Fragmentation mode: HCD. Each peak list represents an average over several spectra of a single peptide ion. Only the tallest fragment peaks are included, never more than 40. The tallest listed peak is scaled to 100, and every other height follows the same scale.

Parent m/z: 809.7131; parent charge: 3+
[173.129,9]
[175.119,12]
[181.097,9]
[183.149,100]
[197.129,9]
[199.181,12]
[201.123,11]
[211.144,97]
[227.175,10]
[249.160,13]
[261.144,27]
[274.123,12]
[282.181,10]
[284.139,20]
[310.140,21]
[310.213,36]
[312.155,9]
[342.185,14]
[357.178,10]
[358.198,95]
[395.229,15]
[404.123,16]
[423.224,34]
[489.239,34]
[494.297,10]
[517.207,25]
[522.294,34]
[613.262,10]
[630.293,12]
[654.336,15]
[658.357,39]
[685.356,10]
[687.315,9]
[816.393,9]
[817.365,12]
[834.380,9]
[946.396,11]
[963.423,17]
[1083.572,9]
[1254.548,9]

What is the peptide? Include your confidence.
IC[Carbamidomethyl]NELGFEYQYPDPLVMPLE (0.99)

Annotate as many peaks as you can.
y2+ 261.14 | b2+ 274.12 | internal PDP 310.14 | internal PLV 310.21 | internal MPL 342.19 | internal NEL 357.18 | y3+ 358.20 | internal C[Carbamidomethyl]NE 404.12 | internal PDPL 423.22 | y4+ 489.24 | b4+ 517.21 | internal PDPLV 522.29 | b5-NH3+ 613.26 | b5+ 630.29 | b6+ 687.32 | b7-NH3+ 817.37 | b7+ 834.38 | b8-NH3+ 946.40 | b8+ 963.42 | b10+ 1254.55

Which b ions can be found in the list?
b2, b4, b5, b6, b7, b8 and b10.